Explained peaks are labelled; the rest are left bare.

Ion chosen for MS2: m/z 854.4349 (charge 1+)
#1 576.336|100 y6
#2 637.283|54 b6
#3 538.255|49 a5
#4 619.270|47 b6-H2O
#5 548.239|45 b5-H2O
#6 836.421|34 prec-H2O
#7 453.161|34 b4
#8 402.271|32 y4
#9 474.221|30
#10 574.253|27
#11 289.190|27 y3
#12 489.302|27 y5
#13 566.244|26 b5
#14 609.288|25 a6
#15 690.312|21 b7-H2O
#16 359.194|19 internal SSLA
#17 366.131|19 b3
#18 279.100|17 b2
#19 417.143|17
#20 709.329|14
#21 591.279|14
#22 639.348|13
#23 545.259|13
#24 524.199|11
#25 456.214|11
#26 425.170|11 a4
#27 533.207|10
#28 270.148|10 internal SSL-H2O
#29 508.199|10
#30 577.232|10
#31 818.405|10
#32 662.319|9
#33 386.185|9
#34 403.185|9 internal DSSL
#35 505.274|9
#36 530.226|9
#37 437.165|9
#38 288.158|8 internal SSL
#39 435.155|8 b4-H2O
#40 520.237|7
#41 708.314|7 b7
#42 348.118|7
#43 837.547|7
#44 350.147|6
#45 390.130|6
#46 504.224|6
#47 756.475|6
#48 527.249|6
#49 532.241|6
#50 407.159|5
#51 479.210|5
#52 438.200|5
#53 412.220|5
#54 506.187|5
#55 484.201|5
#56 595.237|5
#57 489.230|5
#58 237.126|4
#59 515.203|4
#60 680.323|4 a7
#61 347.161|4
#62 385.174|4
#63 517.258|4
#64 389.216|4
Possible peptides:
#1 YDSSLAAK	99%
Mods: none; Calculated mass: 853.4181 Da; Precursor mass error: +11.1 ppm; Intensity explained: 64%; Bond coverage: 6 of 7; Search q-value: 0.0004; Protein match: Peroxisomal acyl-coenzyme A oxidase 3 (ACOX3, O15254); Protein positions: 113-120; Observed mass: 853.428 Da; Residues the ladder does not order: Y1-D2

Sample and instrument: organism=Homo sapiens. Experimental condition: material: pancreatic islets; clinical group: non-diabetic donor; treatment: none (untreated); extract: HLA class I-bound peptides (W6/32 immunoprecipitation). No protease was used to prepare these peptides. The mass spectrometer was timsTOF SCP.